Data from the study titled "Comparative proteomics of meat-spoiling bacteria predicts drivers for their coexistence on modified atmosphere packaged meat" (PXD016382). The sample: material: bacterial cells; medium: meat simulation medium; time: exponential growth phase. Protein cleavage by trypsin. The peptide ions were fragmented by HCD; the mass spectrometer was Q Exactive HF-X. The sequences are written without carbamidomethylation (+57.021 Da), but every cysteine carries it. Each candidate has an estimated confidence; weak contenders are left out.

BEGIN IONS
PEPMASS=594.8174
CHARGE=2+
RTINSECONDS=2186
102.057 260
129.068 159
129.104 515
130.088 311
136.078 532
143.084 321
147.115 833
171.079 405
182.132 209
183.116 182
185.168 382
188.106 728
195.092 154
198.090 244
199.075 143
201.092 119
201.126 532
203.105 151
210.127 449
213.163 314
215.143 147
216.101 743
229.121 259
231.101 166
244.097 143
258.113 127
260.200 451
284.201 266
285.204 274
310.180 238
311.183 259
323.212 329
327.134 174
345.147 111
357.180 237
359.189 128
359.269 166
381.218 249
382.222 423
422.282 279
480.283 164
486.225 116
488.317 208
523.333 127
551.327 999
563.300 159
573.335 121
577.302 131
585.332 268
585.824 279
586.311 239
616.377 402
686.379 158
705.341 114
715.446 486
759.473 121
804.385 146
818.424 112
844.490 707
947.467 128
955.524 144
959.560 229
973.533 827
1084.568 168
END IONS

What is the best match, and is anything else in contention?
NTEEVQEVIK
Estimated probability: 0.99
Lower-ranked matches: none

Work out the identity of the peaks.
E immonium 102.057
y1-H2O 129.104
y1-NH3 130.088
y1 147.115
a2 188.106
b2-H2O 198.090
b2-NH3 199.075
b2 216.101
y2 260.200
b3-H2O 327.134
b3 345.147
int(EVQ) 357.180
y3 359.269
int(EEVQ) 486.225
y4 488.317
prec-NH3++ 586.311
y5 616.377
y6 715.446
y7 844.490
y8-H2O 955.524
y8 973.533